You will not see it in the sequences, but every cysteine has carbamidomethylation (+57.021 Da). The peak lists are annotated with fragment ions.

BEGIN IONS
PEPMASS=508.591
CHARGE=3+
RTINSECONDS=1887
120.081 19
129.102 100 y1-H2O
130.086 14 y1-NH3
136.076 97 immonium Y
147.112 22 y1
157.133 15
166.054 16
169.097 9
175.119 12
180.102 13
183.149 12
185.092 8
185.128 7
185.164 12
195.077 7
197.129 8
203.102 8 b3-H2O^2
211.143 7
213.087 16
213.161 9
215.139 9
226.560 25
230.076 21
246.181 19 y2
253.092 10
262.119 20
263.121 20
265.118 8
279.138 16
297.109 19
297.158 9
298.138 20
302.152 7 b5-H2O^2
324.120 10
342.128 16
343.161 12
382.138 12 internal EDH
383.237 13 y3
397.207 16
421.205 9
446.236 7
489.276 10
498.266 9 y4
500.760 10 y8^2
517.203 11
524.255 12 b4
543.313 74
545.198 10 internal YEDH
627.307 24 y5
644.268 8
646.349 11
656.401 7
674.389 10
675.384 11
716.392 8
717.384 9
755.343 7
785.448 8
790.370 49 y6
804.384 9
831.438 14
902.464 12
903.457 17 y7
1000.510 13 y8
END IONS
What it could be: {"MKYTPLYEDHVK": 0.99}
Theoretical neutral mass: 1522.7490 Da
Backbone bonds with an ion: 8 of 11
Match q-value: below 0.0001
From protein: Aminomethyltransferase (gcvT, A0A7V4CMW4)
Residues: 1-12
Species: Fervidobacterium pennivorans
Order not shown by the fragments: M1-T4

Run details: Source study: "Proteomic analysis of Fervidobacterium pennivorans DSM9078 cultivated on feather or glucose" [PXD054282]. Sample organism: Fervidobacterium pennivorans DSM 9078. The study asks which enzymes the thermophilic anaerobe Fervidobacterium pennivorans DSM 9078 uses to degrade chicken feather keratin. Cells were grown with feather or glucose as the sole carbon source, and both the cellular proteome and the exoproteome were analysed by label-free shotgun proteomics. Conditions of this sample: strain: DSM 9078; genome: CP003260. Digestion protease: trypsin. Acquisition was done on Orbitrap Exploris 480.